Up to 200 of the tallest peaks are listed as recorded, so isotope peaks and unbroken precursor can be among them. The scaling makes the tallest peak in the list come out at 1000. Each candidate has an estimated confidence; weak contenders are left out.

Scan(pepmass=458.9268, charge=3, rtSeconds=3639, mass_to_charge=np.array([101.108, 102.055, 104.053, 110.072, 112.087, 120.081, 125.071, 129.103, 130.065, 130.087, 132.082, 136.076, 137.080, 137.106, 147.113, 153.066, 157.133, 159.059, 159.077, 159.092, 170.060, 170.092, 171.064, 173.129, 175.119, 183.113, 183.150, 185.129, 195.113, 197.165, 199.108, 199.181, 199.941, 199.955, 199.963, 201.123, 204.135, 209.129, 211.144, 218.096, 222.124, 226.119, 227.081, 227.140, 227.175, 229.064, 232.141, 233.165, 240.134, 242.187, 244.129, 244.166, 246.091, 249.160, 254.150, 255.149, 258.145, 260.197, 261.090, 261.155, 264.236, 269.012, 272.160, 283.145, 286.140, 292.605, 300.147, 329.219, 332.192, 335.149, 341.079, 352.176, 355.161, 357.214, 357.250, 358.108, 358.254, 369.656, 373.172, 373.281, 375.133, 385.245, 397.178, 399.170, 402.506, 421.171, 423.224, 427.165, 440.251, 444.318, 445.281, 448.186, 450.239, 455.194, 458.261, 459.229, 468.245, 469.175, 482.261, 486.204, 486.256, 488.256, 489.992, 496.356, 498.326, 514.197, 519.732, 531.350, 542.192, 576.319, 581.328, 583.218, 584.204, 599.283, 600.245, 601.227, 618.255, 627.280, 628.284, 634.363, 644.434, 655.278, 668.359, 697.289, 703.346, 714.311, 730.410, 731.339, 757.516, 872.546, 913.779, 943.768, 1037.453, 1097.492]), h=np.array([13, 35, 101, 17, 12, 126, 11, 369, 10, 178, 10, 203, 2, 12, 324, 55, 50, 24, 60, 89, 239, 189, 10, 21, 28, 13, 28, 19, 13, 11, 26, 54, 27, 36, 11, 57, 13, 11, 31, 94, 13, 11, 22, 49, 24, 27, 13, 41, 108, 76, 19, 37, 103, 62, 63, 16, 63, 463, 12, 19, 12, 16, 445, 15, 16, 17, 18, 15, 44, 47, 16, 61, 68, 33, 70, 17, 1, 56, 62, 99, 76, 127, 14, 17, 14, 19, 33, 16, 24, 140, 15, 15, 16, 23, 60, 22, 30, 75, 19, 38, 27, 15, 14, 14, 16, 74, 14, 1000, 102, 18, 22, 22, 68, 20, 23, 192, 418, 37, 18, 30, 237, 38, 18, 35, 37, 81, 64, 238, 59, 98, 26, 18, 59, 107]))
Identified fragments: y1 +K = 147.113, y2 +I = 260.197, y3 +I = 373.281, y4 +A = 444.318, y5 +S = 531.350, y6 +I = 644.434, y7 +I = 757.516, y8 +D = 872.546, b2 +NM = 246.091, b3 +E = 375.133, b5 +KD = 618.255, b6 +I = 731.339, y1-H2O = 129.103, y1-NH3 = 130.087, y2-H2O = 242.187, b2-NH3 = 229.064, b3-NH3 = 358.108, b4-NH3 = 486.204, b5-H2O = 600.245, b5-NH3 = 601.227, b6-NH3 = 714.311, a2 = 218.096, a6 = 703.346, int. AI-CO = 157.133, int. SA = 159.077, int. IS-CO = 173.129, int. IS-H2O = 183.113, int. AI = 185.129, int. II-CO = 199.181, int. IS = 201.123, int. II = 227.175, int. EK-H2O = 240.134, int. KD = 244.129, int. ISA-H2O = 254.150, int. EK = 258.145, int. ME = 261.090, int. ISA = 272.160, int. EKD-H2O = 355.161, int. KDI = 357.214, int. EKD = 373.172, int. IISA = 385.245, int. EKDI = 486.256, K immonium = 101.108, E immonium = 102.055, M immonium = 104.053
Top hit: NMEKDIISAIIK [99%]
Theoretical neutral mass: 1373.7588 Da
Mass error: -0.2 ppm
Bond coverage: 10 of 11
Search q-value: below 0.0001
From protein: Glycosyltransferase (FUT82_16500, A0A0B7GV18)
Location: 143-154
Order taken from the database: N1-M2

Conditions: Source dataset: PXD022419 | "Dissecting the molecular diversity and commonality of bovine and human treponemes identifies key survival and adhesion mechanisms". Sample details: organism: Treponema phagedenis; material: cell pellet. Digest: trypsin. The data come from Q Exactive.